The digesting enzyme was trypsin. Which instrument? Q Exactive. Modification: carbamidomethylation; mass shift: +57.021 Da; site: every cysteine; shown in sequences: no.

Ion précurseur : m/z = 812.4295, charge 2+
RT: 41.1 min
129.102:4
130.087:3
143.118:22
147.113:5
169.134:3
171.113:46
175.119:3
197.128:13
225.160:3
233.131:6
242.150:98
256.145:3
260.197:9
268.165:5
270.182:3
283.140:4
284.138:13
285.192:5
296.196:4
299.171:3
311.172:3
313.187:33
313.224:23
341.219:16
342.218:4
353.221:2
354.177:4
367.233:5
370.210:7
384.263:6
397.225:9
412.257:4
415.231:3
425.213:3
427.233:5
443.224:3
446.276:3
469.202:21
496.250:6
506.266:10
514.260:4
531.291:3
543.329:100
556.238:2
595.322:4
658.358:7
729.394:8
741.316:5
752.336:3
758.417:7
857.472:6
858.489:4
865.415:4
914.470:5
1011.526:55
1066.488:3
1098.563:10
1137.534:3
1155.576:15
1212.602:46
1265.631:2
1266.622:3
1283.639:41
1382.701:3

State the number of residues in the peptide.
17 amino acid residues.

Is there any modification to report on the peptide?
No, none.

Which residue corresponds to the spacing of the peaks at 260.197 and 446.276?
Between the peaks lies a gap of 186.079, matching tryptophan (W), for which the residue mass is 186.079.

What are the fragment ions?
147.113 (y1), 260.197 (y2), 446.276 (y3), 543.329 (y4), 658.358 (y5), 729.394 (y6), 914.470 (y8), 1011.526 (y9), 506.266 (y9²⁺), 1098.563 (y10), 1155.576 (y11), 1212.602 (y12), 1283.639 (y13), 1382.701 (y14), 171.113 (b2), 242.150 (b3), 341.219 (b4), 412.257 (b5), 129.102 (y1-H2O), 130.087 (y1-NH3), 1265.631 (y13-H2O), 1266.622 (y13-NH3), 595.322 (b8-H2O), 143.118 (a2), 313.224 (a4), 384.263 (a5), 256.145 (PW-CO internal), 283.140 (PGQ internal), 284.138 (PW internal), 299.171 (AVAG internal), 313.187 (AAVA internal), 354.177 (PGQA internal), 397.225 (PWI internal), 469.202 (PGQAD internal)

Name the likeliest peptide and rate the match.
1. VAAVAGGSPGQADPWIK (almost certain)

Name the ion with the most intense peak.
m/z 543.329 = y4; the last 4 residues (PWIK), charge 1+.